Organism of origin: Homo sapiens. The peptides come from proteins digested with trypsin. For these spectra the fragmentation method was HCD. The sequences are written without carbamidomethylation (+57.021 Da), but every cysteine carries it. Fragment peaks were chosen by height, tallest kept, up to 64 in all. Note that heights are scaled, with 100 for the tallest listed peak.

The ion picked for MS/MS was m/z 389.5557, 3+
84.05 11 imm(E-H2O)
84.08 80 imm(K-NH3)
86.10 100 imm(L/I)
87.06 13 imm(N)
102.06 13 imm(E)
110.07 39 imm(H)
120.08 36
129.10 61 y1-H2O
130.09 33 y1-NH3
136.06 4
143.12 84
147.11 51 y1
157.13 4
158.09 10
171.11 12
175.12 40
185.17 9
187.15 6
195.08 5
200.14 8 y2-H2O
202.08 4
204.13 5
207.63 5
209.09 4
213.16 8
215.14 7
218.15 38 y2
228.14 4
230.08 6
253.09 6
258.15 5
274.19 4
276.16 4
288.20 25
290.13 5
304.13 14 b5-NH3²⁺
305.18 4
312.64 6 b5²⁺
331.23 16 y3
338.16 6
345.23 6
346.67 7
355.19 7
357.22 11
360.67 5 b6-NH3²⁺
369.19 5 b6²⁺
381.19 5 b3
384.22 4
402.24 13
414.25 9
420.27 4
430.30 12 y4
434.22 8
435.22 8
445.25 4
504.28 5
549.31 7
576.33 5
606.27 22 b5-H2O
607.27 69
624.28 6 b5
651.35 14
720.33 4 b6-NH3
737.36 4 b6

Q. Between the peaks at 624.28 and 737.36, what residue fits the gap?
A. The gap amounts to 113.08; the matching residue is leucine or isoleucine (L/I) at residue mass 113.08.

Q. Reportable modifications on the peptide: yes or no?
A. No.

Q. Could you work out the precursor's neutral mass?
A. Subtract 1.00728 from the m/z and multiply the result by 3: 1165.645 Da.

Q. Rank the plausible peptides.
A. KDHENIVIAK [near certain, 99%]

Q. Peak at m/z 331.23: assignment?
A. At m/z 331.23: y3, corresponding to the last 3 residues (IAK), charge 1+.

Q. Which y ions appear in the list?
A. y1, y2, y3 and y4.

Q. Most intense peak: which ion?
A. You are looking at imm(L/I) at m/z 86.10, which corresponds to the immonium ion of leucine or isoleucine.

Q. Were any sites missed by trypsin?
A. Cleavage did not occur after K1; the total is 1.